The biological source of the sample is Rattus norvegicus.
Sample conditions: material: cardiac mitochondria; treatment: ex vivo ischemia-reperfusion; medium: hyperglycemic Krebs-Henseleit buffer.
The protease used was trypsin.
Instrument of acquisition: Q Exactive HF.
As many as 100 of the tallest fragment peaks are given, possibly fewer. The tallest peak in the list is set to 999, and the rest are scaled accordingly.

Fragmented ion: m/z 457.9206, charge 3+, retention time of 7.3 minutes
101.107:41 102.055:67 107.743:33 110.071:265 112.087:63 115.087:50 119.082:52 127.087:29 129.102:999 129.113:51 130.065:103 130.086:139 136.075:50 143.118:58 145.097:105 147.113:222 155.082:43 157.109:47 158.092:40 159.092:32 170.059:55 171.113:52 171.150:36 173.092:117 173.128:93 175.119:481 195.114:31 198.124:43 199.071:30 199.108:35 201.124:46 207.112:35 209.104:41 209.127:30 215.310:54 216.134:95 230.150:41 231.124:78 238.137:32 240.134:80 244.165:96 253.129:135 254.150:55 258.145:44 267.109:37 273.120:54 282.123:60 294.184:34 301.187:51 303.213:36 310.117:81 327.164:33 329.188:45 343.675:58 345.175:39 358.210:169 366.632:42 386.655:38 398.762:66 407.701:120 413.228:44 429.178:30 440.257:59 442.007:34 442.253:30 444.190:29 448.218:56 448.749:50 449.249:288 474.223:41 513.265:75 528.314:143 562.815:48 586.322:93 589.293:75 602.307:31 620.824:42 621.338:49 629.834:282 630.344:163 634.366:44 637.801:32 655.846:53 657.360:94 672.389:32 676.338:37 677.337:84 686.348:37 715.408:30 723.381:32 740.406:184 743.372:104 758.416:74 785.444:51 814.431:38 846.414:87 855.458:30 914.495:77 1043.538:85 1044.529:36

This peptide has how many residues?
13 amino acid residues.

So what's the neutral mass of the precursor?
1370.740 Da, i.e. (m/z − 1.00728) × 3.

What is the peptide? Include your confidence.
LSKEEKEAVGGPK, 99%

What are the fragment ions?
101.107,imm. K
102.055,imm. E
129.102,y1-H2O+
130.086,y1-NH3+
147.113,y1+
173.128,a2+
201.124,b2+
244.165,y2+
301.187,y3+
327.164,int SKE-H2O
345.175,int SKE
358.210,y4+
440.257,b4-H2O+
448.749,y9-H2O++
474.223,int SKEE
513.265,y10-H2O++
528.314,y6+
586.322,y11++
620.824,y12-H2O++
629.834,y12++
657.360,y7+
715.408,b6+
785.444,y8+
914.495,y9+
1043.538,y10+

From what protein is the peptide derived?
Isoform 3 of Triadin (Trdn, Q9QX75-3), residues 267 to 279.